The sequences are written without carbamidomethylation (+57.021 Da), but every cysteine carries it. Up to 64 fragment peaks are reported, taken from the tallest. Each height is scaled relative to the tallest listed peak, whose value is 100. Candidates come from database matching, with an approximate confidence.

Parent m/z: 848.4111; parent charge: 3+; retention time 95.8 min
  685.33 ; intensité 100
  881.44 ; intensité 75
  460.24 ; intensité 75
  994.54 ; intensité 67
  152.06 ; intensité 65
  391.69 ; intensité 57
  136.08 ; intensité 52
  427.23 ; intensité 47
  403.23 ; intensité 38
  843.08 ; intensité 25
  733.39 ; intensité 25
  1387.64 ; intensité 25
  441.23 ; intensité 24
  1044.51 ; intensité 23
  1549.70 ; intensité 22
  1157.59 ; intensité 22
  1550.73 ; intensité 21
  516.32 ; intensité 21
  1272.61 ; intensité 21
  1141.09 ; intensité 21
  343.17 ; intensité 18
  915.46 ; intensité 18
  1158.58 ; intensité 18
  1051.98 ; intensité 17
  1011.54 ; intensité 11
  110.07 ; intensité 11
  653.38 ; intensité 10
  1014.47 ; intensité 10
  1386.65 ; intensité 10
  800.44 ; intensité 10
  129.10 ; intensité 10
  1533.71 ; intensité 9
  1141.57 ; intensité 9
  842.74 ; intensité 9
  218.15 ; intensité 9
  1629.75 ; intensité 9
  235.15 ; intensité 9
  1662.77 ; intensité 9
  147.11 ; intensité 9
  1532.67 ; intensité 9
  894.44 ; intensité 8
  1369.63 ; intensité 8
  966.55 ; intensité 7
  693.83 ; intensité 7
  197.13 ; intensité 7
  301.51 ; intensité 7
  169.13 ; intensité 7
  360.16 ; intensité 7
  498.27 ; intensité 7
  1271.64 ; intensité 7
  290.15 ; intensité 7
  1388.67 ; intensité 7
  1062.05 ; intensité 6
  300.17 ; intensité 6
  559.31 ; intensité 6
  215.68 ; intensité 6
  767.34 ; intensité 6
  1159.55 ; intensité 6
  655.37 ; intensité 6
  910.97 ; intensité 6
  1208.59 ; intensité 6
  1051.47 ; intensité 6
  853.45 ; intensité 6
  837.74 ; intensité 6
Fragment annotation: 110.07 imm(H); 129.10 y1-H2O; 136.08 imm(Y); 147.11 y1; 169.13 PV-CO internal; 197.13 PV internal; 218.15 y2; 343.17 b6^2; 391.69 b7^2; 403.23 y4; 441.23 b8^2; 516.32 y5; 653.38 y6; 685.33 b6; 693.83 y12^2; 800.44 y7; 842.74 precursor-NH3^3; 843.08 precursor-NH3^3+i; 853.45 a8; 881.44 b8; 915.46 y8; 994.54 b9; 1014.47 b17^2; 1044.51 y9; 1157.59 b10; 1158.58 y10; 1271.64 b11; 1272.61 y11; 1369.63 y12-NH3; 1386.65 y12; 1532.67 y13-NH3; 1549.70 y13; 1662.77 y14
Best match: TSRPENPVIYNNNEDFHIGQAK (0.99)
Mods: none | Formula: C110H167N33O37 | Calculated mass: 2542.2201 Da | Precursor error: -3.4 ppm | Bond coverage: 15 of 21 | Source protein: Transketolase (TKT, F1P1A5) | Protein positions: 472-493 | Organism: Gallus gallus | Precursor neutral mass: 2542.211 Da | Order not fixed by the main ion series: T1-N6, G19-Q20

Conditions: Experimental condition: organism: Gallus gallus; fraction: high-pH fraction 7. Protease: trypsin. Data were collected with HCD fragmentation on Q Exactive.